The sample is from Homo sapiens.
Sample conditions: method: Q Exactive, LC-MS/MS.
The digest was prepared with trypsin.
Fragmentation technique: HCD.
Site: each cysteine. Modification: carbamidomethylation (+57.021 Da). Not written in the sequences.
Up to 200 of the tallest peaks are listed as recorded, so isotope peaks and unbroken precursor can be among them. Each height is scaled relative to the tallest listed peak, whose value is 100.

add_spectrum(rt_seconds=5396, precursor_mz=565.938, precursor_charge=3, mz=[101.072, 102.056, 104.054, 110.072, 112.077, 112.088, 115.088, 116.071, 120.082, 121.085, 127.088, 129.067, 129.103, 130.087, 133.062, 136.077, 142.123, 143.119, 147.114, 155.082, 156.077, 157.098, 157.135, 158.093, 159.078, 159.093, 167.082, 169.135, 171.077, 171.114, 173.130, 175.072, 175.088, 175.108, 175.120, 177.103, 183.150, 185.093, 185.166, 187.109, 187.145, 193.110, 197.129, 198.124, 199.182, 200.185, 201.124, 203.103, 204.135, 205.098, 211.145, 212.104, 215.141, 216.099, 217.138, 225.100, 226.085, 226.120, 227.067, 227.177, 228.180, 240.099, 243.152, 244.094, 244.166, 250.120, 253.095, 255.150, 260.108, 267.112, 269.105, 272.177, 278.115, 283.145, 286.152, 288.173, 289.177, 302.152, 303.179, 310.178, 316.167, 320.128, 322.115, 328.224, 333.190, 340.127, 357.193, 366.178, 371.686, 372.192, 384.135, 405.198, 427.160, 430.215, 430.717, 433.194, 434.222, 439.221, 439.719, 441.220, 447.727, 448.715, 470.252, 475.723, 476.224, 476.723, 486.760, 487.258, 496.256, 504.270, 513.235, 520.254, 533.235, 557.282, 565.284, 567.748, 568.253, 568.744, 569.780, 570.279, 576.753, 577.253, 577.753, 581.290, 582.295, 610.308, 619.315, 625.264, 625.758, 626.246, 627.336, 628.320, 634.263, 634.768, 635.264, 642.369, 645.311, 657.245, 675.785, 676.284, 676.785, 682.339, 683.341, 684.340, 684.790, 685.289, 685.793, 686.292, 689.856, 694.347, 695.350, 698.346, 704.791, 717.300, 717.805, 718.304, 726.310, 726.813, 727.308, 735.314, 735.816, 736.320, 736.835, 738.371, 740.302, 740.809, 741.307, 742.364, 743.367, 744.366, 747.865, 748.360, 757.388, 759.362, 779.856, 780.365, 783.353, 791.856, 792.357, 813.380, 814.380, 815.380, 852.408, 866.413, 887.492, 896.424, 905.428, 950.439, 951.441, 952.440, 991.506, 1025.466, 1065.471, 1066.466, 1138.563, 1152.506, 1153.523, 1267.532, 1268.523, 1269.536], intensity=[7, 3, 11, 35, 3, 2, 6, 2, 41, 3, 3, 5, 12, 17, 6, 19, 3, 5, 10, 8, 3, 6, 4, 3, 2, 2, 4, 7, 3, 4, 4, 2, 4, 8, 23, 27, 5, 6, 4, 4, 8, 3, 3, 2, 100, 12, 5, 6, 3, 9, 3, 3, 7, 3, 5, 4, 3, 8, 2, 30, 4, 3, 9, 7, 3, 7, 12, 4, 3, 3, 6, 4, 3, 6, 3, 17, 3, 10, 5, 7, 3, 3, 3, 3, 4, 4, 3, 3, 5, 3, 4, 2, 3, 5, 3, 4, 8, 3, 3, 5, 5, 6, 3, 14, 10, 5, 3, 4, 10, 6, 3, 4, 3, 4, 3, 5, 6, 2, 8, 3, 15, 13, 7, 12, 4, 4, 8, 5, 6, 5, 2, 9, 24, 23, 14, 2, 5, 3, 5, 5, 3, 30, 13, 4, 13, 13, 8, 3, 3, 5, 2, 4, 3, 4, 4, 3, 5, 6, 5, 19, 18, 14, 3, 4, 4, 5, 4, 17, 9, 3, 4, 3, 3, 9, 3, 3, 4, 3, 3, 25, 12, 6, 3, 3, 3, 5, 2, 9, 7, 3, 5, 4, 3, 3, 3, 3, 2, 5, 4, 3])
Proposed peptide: LLTTN(+0.98)SDHMTFMQR
Probability: 99%
Modifications: deamidation on N5 | Molecular formula: C71H114N20O24S2 | Calculated mass: 1694.7756 Da | Bonds covered: 13 of 13 | Source protein: UDP-glucuronosyltransferase 1A3 (UGT1A3, P35503) | Protein positions: 197-210 | Organism: Homo sapiens | Order not shown by the fragments: none
Fragment matches:
101.072	immonium Q
104.054	immonium M
110.072	immonium H
112.088	immonium R-NH3
120.082	immonium F
121.085	immonium F 13C
158.093	y1-NH3
175.108	TT-CO internal
175.120	y1
185.093	TT-H2O internal
187.145	LT-CO internal
197.129	LT-H2O internal
199.182	a2
200.185	a2 13C
203.103	TT internal
215.141	LT internal
225.100	DH-CO internal
227.177	b2
228.180	b2 13C
253.095	DH internal
260.108	MQ internal
286.152	y2-NH3
303.179	y2
322.115	SDH-H2O internal
328.224	b3
340.127	SDH internal
384.135	DHM internal
434.222	y3
475.723	y7^2
476.224	y7^2 13C
476.723	y7^2 13C2
533.235	y8^2
567.748	y9-H2O^2
568.253	y9-H2O^2 13C
576.753	y9^2
577.253	y9^2 13C
577.753	y9^2 13C2
581.290	y4
582.295	y4 13C
625.264	y10-H2O^2
625.758	y10-NH3^2
634.263	y10^2
634.768	y10^2 13C
635.264	y10^2 13C2
675.785	y11-H2O^2
676.284	y11-NH3^2
676.785	y11-NH3^2 13C
682.339	y5
683.341	y5 13C
684.340	y5 13C2
684.790	y11^2
685.289	y11^2 13C
685.793	y11^2 13C2
686.292	y11^2 13C3
726.310	y12-H2O^2
726.813	y12-H2O^2 13C
727.308	y12-H2O^2 13C2
735.314	y12^2
735.816	y12^2 13C
736.320	y12^2 13C2
791.856	y13^2
792.357	y13^2 13C
813.380	y6
814.380	y6 13C
815.380	y6 13C2
950.439	y7
951.441	y7 13C
952.440	y7 13C2
1065.471	y8
1066.466	y8 13C
1152.506	y9
1267.532	y10